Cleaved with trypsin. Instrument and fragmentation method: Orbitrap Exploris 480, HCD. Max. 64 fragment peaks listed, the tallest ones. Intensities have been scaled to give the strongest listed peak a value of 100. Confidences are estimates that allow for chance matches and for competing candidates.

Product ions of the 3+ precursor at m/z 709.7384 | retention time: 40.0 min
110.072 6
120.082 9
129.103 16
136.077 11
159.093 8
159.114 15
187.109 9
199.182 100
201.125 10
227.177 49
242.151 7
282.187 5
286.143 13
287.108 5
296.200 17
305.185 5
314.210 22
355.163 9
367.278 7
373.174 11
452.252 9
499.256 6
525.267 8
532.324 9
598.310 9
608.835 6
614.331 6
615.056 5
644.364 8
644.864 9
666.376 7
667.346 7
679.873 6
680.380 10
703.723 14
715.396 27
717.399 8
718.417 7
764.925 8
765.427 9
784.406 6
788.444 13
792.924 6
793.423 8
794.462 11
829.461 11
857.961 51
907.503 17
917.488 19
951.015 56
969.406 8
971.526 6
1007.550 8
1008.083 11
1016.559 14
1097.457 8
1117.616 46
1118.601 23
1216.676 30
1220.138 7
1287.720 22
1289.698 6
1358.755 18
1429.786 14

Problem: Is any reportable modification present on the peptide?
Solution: No, nothing to report.

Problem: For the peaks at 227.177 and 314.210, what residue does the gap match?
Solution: A gap of 87.033 fits serine (S), residue mass 87.032.

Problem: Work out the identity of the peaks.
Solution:
| m/z | ion |
|---|---|
| 199.182 | a2 |
| 951.015 | y19(2+) |
| 857.961 | y17(2+) |
| 227.177 | b2 |
| 1117.616 | y10 |
| 1216.676 | y11 |
| 715.396 | y14(2+) |
| 1287.720 | y12 |
| 314.210 | b3 |
| 917.488 | y8 |
| 1358.755 | y13 |
| 296.200 | b3-H2O |
| 907.503 | y18(2+) |
| 129.103 | y1-H2O |
| 159.114 | int. SV-CO |
| 703.723 | precursor-H2O(3+) |
| 1429.786 | y14 |
| 1016.559 | y9 |
| 788.444 | y7 |
| 286.143 | int. VGE |
| 829.461 | y16(2+) |
| 373.174 | int. SVGE |
| 680.380 | y13(2+) iso1 |
| 201.125 | y2-NH3 |
| 187.109 | int. SV |
| 644.864 | y12(2+) iso1 |
| 452.252 | y4 |
| 120.082 | imm. F |
| 765.427 | b16-H2O(2+) |
| 1007.550 | y20(2+) |
| 764.925 | y15(2+) |
| 644.364 | y12(2+) |
| 717.399 | y6 |
| 242.151 | int. VAA |
| 679.873 | y13(2+) |
| 110.072 | imm. H |
| 608.835 | y11(2+) |
| 305.185 | y3 |

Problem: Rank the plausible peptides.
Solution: ILSVGEVAAAVTVEAHKFSAK - almost certain

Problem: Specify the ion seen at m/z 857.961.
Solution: The peak at m/z 857.961 is the ion y17(2+), which here means the last 17 residues (GEVAAAVTVEAHKFSAK), charge 2+.

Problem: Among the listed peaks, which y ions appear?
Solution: y3, y4, y6, y7, y8, y9, y10, y11, y12, y13, y14, y15, y16, y17, y18, y19 and y20.

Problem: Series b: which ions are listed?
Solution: b2 and b3.